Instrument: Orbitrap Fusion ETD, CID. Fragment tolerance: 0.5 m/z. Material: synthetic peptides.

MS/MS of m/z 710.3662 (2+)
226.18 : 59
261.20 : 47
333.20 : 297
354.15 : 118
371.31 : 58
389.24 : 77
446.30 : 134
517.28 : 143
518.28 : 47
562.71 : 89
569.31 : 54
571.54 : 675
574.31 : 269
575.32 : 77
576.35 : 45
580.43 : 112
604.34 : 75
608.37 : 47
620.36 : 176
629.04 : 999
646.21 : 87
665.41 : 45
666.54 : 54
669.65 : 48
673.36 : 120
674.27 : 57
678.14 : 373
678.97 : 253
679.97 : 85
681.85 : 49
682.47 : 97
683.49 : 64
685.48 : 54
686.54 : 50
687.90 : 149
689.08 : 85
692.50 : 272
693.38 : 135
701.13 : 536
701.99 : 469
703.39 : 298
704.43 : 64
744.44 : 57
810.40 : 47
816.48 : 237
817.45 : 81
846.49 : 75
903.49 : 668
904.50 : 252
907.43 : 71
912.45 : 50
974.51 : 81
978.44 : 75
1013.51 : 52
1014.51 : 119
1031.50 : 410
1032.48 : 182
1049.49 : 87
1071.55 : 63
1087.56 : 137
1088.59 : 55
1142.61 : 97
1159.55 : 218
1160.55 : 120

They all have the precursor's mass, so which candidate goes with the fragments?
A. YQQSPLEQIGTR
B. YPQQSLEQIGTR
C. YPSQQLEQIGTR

The answer is B. Matching the b and y ions to the spectrum gives 10 for A, 17 for B and 13 for C.

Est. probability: 0.99
Annotated peaks: 629.04: y11^2+, 571.54: y10-H2O^2+, 903.49: y8, 701.13: p-H2O^2+, 1031.50: y9, 703.39: y6, 333.20: y3, 574.31: y5, 904.50: y8 iso1, 816.48: y7, 1159.55: y10, 1032.48: y9 iso1, 517.28: b4, 1087.56: b9, 446.30: y4, 1160.55: y10 iso1, 1014.51: y9-NH3, 580.43: y10^2+, 1142.61: y10-NH3, 817.45: y7 iso1, 974.51: b8, 575.32: y5 iso1, 389.24: b3, 604.34: b5, 846.49: b7, 704.43: y6 iso1, 371.31: b3-H2O, 1088.59: b9 iso1, 685.48: y6-H2O, 1013.51: y9-H2O, 261.20: b2, 518.28: b4 iso1